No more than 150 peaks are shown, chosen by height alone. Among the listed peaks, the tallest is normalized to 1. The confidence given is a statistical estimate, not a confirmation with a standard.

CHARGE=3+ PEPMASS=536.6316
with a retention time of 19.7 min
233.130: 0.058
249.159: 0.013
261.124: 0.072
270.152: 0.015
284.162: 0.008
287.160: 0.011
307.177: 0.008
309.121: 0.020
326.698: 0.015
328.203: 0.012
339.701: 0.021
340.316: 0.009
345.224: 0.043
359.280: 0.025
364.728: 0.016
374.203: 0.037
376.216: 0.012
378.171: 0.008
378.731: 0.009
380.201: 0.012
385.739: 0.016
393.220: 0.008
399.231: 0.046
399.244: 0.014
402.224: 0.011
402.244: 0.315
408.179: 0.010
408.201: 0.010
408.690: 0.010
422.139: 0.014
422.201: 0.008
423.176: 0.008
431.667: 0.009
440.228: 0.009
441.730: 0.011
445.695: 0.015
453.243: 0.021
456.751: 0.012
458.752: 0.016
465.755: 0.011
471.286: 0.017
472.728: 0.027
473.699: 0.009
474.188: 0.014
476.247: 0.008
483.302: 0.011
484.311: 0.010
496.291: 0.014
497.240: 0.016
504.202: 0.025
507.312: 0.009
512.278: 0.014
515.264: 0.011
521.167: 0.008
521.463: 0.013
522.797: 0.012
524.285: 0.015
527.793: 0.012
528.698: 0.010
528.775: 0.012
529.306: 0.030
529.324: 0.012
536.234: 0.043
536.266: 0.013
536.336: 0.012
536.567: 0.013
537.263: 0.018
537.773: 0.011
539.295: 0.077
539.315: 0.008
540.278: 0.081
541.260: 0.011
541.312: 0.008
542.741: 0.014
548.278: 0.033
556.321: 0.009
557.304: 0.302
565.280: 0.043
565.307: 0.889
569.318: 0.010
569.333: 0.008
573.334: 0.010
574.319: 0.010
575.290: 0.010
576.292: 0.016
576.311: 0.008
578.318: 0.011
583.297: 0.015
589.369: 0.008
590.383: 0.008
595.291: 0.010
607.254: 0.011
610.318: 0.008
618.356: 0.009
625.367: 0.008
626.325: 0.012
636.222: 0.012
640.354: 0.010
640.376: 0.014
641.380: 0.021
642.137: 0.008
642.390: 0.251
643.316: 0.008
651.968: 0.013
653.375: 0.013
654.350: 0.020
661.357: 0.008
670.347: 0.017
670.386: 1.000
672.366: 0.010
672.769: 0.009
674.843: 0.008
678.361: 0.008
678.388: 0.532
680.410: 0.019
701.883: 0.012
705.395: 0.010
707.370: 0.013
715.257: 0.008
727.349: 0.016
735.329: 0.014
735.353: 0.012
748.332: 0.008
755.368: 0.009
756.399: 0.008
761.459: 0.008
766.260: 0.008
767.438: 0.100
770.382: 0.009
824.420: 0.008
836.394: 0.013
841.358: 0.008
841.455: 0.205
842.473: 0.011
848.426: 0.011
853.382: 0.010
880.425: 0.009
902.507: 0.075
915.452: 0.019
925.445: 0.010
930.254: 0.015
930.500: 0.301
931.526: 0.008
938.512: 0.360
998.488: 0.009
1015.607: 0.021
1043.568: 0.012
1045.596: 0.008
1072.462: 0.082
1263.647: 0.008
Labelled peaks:
345.224  y3
402.244  y4
565.307  y5
678.388  y6
339.701  y6++
841.455  y7
938.512  y8
399.231  b3
557.304  b5
670.386  b6
767.438  b7
930.500  b8
465.755  b8++
548.278  y5-NH3
661.357  y6-NH3
824.420  y7-NH3
453.243  b4-NH3
539.295  b5-H2O
540.278  b5-NH3
270.152  b5-H2O++
456.751  b8-H2O++
529.306  a5
642.390  a6
902.507  a8
261.124  PY internal
374.203  LPY internal
497.240  YIYG internal
707.370  PYIYGI internal
ID: RIEASLPYIYGIGR [0.99]
Calculated monoisotopic mass: 1606.8831 Da
Matched intensity: 75%
Bonds covered: 8 of 13
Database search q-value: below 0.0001
Protein match: Small ribosomal subunit protein uS13 (rpsM, B2UNG5)
Taxon: Akkermansia muciniphila
Residues the ladder does not order: R1-E3, A4-S5, I12-R14

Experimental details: organism=Akkermansia muciniphila ATCC BAA-835. Recorded for this sample: strain: ATCC BAA-835; treatment: monoculture; medium: BHI base medium; material: cell pellet; time: 24 h. Digestion enzyme: trypsin. Spectra from timsTOF Pro.